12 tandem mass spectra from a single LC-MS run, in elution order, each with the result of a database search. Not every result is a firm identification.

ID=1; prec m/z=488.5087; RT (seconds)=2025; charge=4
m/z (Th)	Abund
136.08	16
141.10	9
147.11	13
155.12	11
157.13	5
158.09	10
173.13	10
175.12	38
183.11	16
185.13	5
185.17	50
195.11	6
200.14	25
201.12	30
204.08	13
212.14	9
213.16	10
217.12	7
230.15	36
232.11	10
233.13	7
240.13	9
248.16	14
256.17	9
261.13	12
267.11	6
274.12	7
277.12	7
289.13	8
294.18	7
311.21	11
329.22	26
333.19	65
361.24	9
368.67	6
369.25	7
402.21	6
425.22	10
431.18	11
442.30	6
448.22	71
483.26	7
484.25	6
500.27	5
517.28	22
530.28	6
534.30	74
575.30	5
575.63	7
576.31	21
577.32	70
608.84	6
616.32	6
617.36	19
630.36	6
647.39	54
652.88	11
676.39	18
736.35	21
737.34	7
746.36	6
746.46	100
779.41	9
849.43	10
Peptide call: NLKKENFEVLC(+57.02)KDGTR [90%]
Formula: C83H139N25O27S
Mass error: +3.3 ppm
Peak labels:
* 448.22 = y4
* 333.19 = y3
* 175.12 = y1
* 200.14 = a2
* 736.35 = y6
* 576.31 = y5
* 431.18 = y4-NH3
* 158.09 = y1-NH3
* 849.43 = y7
* 425.22 = y7²⁺
* 575.63 = y14³⁺ isotope
* 484.25 = precursor-NH3⁴⁺
* 368.67 = y6²⁺
* 575.30 = y14³⁺

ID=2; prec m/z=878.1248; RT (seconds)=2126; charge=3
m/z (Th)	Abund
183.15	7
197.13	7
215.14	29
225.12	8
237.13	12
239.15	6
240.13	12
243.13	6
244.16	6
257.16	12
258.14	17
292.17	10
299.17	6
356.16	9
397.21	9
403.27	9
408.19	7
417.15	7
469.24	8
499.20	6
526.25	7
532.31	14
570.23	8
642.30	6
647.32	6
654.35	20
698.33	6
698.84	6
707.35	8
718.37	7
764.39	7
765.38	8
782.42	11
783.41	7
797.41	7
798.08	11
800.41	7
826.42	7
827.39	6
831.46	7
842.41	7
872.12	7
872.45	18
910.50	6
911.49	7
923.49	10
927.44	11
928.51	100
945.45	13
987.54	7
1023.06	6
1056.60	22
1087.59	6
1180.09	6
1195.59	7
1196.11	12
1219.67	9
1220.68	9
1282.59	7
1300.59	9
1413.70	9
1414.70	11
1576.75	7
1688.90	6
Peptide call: ELGC(+57.02)GAAKGTPSGNLYKPLADEKQK [99%]
Formula: C113H186N32O38S
Mass error: +7.6 ppm
Peak labels:
* 928.51 = y8
* 215.14 = a2
* 1056.60 = y9
* 654.35 = int(PLADEK)
* 872.45 = precursor-H2O³⁺ isotope
* 258.14 = y2-NH3
* 532.31 = y4
* 945.45 = b10
* 257.16 = y2-H2O
* 927.44 = b10-H2O
* 292.17 = int(YK)
* 923.49 = y17²⁺
* 1300.59 = b14
* 1220.68 = y10 isotope
* 397.21 = int(PLAD)
* 1219.67 = y10
* 356.16 = int(PSGN)
* 403.27 = y3
* 707.35 = b15²⁺
* 570.23 = b6-H2O
* 469.24 = int(PSGNL)
* 225.12 = b2-H2O
* 831.46 = y7
* 797.41 = y23³⁺
* 911.49 = y8-H2O isotope
* 718.37 = y6
* 1282.59 = b14-H2O
* 872.12 = precursor-H2O³⁺
* 1576.75 = b16
* 526.25 = int(PLADE)
* 987.54 = y18²⁺
* 499.20 = b5-H2O
* 910.50 = y8-H2O
* 243.13 = b2
* 698.84 = b15-H2O²⁺ isotope
* 698.33 = b15-H2O²⁺
* 1023.06 = y19²⁺

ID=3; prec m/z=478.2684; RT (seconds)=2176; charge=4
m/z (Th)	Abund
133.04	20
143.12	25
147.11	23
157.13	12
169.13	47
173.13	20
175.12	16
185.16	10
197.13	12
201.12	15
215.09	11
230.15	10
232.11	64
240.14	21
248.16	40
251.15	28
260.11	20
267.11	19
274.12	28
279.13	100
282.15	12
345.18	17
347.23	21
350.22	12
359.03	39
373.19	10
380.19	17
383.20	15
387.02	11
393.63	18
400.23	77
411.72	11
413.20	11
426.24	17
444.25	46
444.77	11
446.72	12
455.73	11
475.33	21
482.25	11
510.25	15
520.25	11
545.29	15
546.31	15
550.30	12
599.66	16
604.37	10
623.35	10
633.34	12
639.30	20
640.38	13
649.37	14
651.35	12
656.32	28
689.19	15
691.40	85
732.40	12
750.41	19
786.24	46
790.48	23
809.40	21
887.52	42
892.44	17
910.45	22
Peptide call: LC(+57.02)VLHEK(+42.01)TPVSEKVTK [99%]
Formula: C84H144N22O26S
Mass error: +5.3 ppm
Peak labels:
* 691.40 = y6
* 444.25 = int(VSEK)
* 887.52 = y8
* 248.16 = y2
* 274.12 = b2
* 143.12 = Imm-K(ac)
* 147.11 = y1
* 790.48 = y7
* 347.23 = y3
* 475.33 = y4
* 133.04 = Imm-C(cam)
* 345.18 = int(SEK)
* 380.19 = int(LHE)
* 599.66 = y15³⁺
* 510.25 = int(C(+57.02)VLH)
* 546.31 = y14³⁺
* 550.30 = int(LHEK(+42.01))
* 350.22 = int(VLH)
* 413.20 = int(PVSE)
* 230.15 = y2-H2O
* 604.37 = y5
* 373.19 = b3

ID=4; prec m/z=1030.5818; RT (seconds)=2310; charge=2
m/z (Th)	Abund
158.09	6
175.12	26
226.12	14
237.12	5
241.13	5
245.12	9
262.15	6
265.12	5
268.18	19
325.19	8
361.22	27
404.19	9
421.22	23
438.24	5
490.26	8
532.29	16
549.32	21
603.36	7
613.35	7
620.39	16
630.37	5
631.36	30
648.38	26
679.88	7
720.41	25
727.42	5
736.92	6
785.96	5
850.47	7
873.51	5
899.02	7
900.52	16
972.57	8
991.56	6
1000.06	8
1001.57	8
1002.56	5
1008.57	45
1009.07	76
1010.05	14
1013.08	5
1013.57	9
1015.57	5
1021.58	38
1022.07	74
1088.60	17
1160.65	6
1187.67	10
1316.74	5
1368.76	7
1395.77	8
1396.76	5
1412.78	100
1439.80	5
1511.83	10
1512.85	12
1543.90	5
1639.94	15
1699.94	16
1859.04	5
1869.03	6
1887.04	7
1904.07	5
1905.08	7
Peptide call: YTRKVPQVSTPTLVEVSR [99%]
Formula: C91H154N26O28
Mass error: +3.1 ppm
Peak labels:
* 1412.78 = y13
* 1022.07 = precursor-NH3²⁺
* 1021.58 = precursor-H2O²⁺
* 631.36 = b5-NH3
* 361.22 = y3
* 175.12 = y1
* 648.38 = b5
* 421.22 = b3
* 549.32 = b4
* 1088.60 = y10
* 532.29 = b4-NH3
* 1699.94 = b15
* 900.52 = y8
* 620.39 = a5
* 1639.94 = y15
* 226.12 = int(PQ)
* 1187.67 = y11
* 245.12 = y2-NH3
* 404.19 = b3-NH3
* 490.26 = y4
* 325.19 = int(VPQ)
* 972.57 = b8
* 1001.57 = y9
* 850.47 = b15²⁺
* 679.88 = b12²⁺
* 262.15 = y2
* 1160.65 = b10
* 158.09 = y1-NH3
* 1869.03 = b17-NH3
* 237.12 = a2
* 873.51 = b7
* 265.12 = b2
* 630.37 = b5-H2O

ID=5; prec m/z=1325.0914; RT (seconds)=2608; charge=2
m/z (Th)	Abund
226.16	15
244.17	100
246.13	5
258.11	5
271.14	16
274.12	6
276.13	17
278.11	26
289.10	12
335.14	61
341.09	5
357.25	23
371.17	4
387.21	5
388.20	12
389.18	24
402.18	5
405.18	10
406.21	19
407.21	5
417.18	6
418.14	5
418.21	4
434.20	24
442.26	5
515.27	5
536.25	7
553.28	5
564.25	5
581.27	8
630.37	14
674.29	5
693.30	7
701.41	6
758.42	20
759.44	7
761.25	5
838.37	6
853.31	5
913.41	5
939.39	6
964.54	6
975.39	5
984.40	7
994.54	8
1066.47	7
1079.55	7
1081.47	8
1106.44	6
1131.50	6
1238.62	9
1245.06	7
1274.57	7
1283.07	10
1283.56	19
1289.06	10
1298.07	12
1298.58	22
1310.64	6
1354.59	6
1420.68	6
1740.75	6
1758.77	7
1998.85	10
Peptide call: unidentified

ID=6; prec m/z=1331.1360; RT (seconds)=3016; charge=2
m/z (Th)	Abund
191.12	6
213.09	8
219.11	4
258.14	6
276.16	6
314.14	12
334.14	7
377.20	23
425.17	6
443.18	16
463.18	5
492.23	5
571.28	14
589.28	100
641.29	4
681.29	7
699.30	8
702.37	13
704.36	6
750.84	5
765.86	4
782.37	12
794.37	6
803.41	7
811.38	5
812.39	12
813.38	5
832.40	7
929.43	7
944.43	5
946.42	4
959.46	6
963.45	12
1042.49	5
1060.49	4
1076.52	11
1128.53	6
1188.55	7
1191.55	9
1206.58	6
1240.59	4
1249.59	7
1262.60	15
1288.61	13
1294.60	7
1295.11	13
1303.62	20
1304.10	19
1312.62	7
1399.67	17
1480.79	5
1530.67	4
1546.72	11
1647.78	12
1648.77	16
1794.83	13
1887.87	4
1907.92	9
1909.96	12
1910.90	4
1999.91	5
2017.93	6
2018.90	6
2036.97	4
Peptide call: no confident match

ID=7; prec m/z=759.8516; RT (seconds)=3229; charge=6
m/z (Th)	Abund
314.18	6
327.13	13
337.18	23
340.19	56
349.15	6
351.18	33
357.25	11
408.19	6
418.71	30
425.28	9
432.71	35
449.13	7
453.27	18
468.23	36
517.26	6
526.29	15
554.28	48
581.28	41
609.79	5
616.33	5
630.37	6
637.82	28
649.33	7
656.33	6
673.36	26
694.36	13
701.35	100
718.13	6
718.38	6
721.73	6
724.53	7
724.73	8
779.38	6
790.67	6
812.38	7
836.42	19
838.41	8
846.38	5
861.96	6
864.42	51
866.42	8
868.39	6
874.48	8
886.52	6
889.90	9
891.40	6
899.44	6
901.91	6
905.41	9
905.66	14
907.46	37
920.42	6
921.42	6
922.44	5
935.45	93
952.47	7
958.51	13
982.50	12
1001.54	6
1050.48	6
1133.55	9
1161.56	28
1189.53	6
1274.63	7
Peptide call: unassigned

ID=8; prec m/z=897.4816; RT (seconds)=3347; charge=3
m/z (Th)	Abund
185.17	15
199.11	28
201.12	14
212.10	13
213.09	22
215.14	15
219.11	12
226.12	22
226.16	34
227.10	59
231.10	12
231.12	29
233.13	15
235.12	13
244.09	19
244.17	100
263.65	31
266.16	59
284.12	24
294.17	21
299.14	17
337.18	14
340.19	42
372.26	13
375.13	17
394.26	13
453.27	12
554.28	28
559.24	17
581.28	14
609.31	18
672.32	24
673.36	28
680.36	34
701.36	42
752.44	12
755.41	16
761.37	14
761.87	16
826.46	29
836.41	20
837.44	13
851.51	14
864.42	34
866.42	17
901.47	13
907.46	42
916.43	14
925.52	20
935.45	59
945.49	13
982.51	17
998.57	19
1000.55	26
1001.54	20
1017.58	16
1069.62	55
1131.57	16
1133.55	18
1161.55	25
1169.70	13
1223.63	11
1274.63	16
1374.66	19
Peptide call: not identified

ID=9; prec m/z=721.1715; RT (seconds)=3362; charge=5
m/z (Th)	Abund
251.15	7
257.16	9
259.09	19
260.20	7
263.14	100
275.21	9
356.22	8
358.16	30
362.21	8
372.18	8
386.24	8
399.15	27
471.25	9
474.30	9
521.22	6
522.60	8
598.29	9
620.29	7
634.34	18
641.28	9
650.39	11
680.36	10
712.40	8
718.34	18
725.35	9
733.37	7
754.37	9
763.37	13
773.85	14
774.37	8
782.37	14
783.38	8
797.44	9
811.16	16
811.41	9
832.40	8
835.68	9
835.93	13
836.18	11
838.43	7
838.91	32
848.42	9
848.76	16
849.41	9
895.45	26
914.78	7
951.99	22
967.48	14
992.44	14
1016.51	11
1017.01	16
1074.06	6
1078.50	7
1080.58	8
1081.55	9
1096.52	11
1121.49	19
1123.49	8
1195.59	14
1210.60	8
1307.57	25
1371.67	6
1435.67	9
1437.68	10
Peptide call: VYVEELKPTPEGDLEILLQKWENDEC(+57.02)AQKK [99%]
Formula: C160H253N39O53S
Mass error: +5.3 ppm
Peak labels:
* 263.14 = b2
* 838.91 = y13²⁺
* 358.16 = int(VEE)
* 399.15 = int(PEGD)
* 895.45 = y14²⁺
* 1307.57 = y10
* 951.99 = y15²⁺
* 1121.49 = y9
* 259.09 = int(EE)
* 718.34 = y11²⁺
* 634.34 = y5
* 1017.01 = y16²⁺ isotope
* 848.76 = y21³⁺ isotope
* 992.44 = y8
* 782.37 = y12²⁺
* 773.85 = y12-NH3²⁺
* 763.37 = y6
* 1016.51 = y16²⁺
* 257.16 = int(QK)
* 641.28 = int(PEGDLE)
* 471.25 = b8-NH3²⁺
* 275.21 = y2
* 848.42 = y21³⁺
* 474.30 = y4
* 1435.67 = y11
* 386.24 = y3-NH3
* 372.18 = int(EEL)
* 362.21 = b3
* 356.22 = int(LEI)
* 733.37 = b6
* 620.29 = b5
* 521.22 = int(YVEE)

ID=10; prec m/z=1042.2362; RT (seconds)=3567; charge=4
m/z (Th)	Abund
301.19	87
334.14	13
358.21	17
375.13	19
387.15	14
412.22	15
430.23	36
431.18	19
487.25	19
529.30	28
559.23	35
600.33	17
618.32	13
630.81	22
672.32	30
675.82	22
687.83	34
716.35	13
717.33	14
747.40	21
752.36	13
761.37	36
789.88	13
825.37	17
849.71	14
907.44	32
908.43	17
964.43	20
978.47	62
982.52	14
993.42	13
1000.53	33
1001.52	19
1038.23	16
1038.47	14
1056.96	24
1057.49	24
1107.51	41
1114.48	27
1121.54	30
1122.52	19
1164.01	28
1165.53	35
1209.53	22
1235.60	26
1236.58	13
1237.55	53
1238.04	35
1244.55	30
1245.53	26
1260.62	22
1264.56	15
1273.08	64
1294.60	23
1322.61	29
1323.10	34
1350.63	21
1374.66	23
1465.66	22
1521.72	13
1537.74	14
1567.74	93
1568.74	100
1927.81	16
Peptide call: ATEEQLKTVM(+15.99)ENFVAFVDK(+42.01)C(+57.02)C(+57.02)AADDKEAC(+57.02)FAVEGPK [60%] or ATEEQLK(+42.01)TVM(+15.99)ENFVAFVDKC(+57.02)C(+57.02)AADDKEAC(+57.02)FAVEGPK [30%]
Peak labels (first sequence):
* 301.19 = y3
* 978.47 = y9
* 1107.51 = y10
* 430.23 = y4
* 1165.53 = y30³⁺
* 559.23 = b5
* 1000.53 = b9
* 907.44 = y8
* 672.32 = b6
* 529.30 = y5
* 1235.60 = y11
* 675.82 = y12²⁺
* 1465.66 = y13
* 747.40 = y7
* 1350.63 = y12
* 431.18 = b4
* 600.33 = y6
* 1927.81 = y17
* 412.22 = y4-H2O
* 1537.74 = b13
* 982.52 = b9-H2O
* 387.15 = int(EEQ)
* 618.32 = y11²⁺

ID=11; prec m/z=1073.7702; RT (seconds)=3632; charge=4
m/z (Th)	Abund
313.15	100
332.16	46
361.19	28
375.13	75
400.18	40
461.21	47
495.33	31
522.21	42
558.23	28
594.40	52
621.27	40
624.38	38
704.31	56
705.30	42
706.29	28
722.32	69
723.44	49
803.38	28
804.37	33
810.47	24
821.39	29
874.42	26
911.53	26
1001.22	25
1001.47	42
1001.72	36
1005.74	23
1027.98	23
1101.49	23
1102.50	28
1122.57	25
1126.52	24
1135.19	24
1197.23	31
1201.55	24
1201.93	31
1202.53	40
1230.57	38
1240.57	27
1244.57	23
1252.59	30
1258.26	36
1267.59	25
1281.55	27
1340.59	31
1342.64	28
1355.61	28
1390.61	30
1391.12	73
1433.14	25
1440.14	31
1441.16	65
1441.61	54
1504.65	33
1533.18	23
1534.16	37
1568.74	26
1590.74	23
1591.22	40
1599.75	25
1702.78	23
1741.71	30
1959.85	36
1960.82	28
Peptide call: TVMENFVAFVDKC(+57.02)C(+57.02)AADDKEAC(+57.02)FAVEGPKLVVSTQTALA [90%]
Formula: C186H295N47O61S4
Mass error: +4.8 ppm
Peak labels:
* 375.13 = int(MEN)
* 1391.12 = b24²⁺ isotope
* 722.32 = b6
* 704.31 = b6-H2O
* 461.21 = b4
* 332.16 = b3
* 705.30 = b6-NH3
* 522.21 = int(MENF)
* 804.37 = b7-NH3
* 1504.65 = b26²⁺
* 1440.14 = b25²⁺
* 1390.61 = b24²⁺
* 821.39 = b7
* 558.23 = b5-NH3
* 361.19 = int(NFV)
* 803.38 = b7-H2O
* 1281.55 = b22²⁺
* 1568.74 = y29-H2O²⁺
* 874.42 = b8-H2O
* 1201.55 = b21²⁺
* 1135.19 = b30³⁺
* 1533.18 = b27²⁺
* 1101.49 = b19²⁺

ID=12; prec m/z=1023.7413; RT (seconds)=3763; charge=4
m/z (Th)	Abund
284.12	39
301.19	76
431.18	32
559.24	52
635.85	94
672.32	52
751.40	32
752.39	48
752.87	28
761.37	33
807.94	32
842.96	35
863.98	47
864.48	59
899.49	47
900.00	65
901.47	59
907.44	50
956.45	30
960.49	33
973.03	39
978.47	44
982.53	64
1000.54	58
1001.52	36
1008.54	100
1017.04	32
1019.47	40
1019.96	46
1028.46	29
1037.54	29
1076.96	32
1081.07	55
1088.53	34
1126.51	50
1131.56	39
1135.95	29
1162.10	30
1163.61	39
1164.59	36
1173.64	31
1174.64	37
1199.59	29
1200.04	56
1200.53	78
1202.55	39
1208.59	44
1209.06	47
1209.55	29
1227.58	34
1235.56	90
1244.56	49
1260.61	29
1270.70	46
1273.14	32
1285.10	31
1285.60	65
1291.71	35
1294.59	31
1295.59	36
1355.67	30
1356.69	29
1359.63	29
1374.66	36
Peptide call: ATEEQLKTVMENFVAFVGKC(+57.02)C(+57.02)AADDK(+42.01)EAC(+57.02)FAVEGPK [65%] or ATEEQLKTVMENFVAFVGK(+42.01)C(+57.02)C(+57.02)AADDKEAC(+57.02)FAVEGPK [25%]
Peak labels (first sequence):
* 301.19 = y3
* 982.53 = b9-H2O
* 901.47 = b8
* 1000.54 = b9
* 559.24 = b5
* 672.32 = b6
* 907.44 = y8
* 978.47 = y9
* 1019.47 = precursor-NH3⁴⁺
* 1131.56 = b10
* 284.12 = b3-H2O
* 1374.66 = b12
* 960.49 = b17-H2O²⁺
* 761.37 = b13²⁺
* 431.18 = b4
* 1359.63 = y24²⁺
* 1260.61 = b11

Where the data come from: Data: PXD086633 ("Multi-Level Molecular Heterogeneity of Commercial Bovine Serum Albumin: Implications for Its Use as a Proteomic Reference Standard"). The sample analysed here came from Bos taurus. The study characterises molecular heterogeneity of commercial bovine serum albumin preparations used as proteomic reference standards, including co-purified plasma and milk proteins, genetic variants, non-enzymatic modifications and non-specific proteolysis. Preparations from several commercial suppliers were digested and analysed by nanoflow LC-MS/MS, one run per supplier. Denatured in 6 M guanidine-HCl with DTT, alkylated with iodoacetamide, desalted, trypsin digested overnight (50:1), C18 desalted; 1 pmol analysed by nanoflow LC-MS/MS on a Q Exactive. Sample conditions: material: commercial serum albumin preparation; commercial source: VWR; extract: reduced, carbamidomethylated, trypsin digest. The sample was digested using trypsin. Instrument: Q Exactive; fragmentation: HCD.